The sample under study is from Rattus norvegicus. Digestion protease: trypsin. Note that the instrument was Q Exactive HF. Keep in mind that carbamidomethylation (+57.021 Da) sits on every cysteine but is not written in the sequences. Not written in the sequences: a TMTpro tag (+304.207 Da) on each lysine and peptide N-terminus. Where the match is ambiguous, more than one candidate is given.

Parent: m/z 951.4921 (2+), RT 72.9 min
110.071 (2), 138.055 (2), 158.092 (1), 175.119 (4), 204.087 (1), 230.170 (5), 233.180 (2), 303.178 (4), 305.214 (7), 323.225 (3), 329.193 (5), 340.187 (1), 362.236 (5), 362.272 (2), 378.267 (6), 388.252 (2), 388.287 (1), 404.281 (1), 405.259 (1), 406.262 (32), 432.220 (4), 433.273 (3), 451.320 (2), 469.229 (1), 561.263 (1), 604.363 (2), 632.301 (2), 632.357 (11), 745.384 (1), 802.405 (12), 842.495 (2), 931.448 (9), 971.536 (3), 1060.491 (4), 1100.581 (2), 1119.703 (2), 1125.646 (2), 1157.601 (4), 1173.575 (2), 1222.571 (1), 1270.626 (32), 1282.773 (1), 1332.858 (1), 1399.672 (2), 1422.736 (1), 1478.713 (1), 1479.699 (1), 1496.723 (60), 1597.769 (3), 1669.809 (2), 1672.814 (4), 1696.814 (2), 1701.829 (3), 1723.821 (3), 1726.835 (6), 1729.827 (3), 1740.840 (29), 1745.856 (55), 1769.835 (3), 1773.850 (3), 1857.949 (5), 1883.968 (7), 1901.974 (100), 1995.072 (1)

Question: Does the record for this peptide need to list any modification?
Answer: None to report.

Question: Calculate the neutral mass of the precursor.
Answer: 1900.970 Da, where the mass equals 2 times (m/z − 1.00728).

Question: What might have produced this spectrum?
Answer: TPEPLEEGLAEEAGR (99%)

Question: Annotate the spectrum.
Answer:
y1-NH3: 158.092
y1: 175.119
y3: 303.178
intact tag: 305.214
int(EPL): 340.187
a1: 378.267
b1: 406.262
y4: 432.220
int(EPLE): 469.229
y5: 561.263
a3: 604.363
y6: 632.301
b3: 632.357
y7: 745.384
y8: 802.405
b5: 842.495
y9: 931.448
b6: 971.536
y10: 1060.491
b7: 1100.581
b8: 1157.601
y11: 1173.575
y12: 1270.626
y13: 1399.672
y14-H2O: 1478.713
y14-NH3: 1479.699
y14: 1496.723
precursor: 1901.974

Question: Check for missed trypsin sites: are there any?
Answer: None were missed.